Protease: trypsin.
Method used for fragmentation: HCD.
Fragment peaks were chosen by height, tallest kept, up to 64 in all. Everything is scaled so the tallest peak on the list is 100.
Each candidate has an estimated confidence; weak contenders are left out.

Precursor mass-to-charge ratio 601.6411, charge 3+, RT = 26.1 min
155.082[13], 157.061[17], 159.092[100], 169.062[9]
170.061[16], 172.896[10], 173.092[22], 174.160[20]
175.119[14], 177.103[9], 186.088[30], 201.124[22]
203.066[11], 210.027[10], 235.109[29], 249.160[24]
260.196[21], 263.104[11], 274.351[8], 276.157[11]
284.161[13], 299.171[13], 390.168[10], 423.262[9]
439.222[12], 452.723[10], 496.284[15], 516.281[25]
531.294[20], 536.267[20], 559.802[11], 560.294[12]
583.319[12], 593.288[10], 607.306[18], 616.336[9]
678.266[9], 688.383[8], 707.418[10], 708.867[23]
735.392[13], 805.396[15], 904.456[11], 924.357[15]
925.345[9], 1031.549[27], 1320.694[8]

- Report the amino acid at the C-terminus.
  Lysine, K.

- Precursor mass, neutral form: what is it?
  Neutral mass = 3 × (m/z − 1.00728) = 1801.901 Da.

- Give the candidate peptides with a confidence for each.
  1. EAWGQLSPAQKAPYEK: 0.99

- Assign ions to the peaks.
  159.092 = immonium W, 173.092 = a2, 276.157 = y2, 299.171 = internal-GQL, 439.222 = y3, 496.284 = internal-PAQKA, 516.281 = y9^2+, 536.267 = y4, 559.802 = y10^2+, 607.306 = y5, 616.336 = y11^2+, 708.867 = y13^2+, 735.392 = y6, 1031.549 = y9

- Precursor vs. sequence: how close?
  Theoretical m/z = 601.6406, thus error = +0.9 ppm.

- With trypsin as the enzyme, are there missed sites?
  It contains 1, located after K11.

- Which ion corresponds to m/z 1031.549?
  That peak, m/z 1031.549, is y9: the last 9 residues (PAQKAPYEK), charge 1+.

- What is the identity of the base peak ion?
  The ion immonium W gives the peak at m/z 159.092; it corresponds to the immonium ion of tryptophan.